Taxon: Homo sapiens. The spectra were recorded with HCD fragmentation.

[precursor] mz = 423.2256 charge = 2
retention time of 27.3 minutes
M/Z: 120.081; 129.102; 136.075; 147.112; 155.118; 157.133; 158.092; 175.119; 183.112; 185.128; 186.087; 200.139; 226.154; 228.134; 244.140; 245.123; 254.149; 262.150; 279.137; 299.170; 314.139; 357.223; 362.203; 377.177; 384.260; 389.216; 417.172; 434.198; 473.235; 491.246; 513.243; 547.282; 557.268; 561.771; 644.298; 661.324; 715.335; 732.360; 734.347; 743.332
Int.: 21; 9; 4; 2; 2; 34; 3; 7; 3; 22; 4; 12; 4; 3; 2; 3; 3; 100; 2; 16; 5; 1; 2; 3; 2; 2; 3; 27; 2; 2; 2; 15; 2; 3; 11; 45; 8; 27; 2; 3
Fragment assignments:
y1	175.119
y2	262.150
y3	377.177
y4	434.198
y5	547.282
y6	661.324
y7	732.360
b2	185.128
b3	299.170
y1-17	158.092
y2-18	244.140
y2-17	245.123
y4-17	417.172
y6-17	644.298
y7-17	715.335
a2	157.133
internal AN	186.087
internal NL-28	200.139
internal NL	228.134
Match: IANLGDSR (confidence 99%)
Modifications: none
Calculated mass: 844.4403 Da
Cleavages seen: 7 of 7
Taxon: Homo sapiens